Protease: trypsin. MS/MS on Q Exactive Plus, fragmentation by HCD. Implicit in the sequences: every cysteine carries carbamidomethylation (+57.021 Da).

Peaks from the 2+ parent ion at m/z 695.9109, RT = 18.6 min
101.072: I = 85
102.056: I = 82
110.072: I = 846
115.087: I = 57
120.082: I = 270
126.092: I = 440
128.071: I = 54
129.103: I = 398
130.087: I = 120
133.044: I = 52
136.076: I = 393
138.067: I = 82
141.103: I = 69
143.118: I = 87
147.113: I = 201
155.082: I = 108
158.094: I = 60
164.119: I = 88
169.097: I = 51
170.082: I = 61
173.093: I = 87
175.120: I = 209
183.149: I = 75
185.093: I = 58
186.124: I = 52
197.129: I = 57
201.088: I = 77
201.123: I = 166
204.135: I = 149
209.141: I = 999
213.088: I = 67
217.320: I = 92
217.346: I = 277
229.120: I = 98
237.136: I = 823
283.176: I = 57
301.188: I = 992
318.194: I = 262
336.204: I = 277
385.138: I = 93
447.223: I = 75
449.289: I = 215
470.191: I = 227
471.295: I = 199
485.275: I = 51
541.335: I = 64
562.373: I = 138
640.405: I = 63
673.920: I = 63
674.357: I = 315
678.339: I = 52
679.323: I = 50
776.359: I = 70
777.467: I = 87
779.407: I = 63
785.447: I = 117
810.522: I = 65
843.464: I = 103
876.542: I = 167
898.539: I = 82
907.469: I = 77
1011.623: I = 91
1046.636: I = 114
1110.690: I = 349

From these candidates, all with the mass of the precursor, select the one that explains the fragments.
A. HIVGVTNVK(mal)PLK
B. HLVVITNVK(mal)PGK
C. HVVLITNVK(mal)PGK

Candidate C, HVVLITNVK(mal)PGK. Matched b and y ion counts: 1 for A, 7 for B and 9 for C.

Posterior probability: 99%
Ions assigned: y1 at 147.113, y2 at 204.135, y3 at 301.188, b2 at 237.136, b3 at 336.204, b4 at 449.289, b5 at 562.373, b7 at 777.467, b8 at 876.542, y1-H2O at 129.103, y1-NH3 at 130.087, y2-H2O at 186.124, y3-H2O at 283.176, b3-H2O at 318.194, a2 at 209.141, internal-PG at 155.082, imm H at 110.072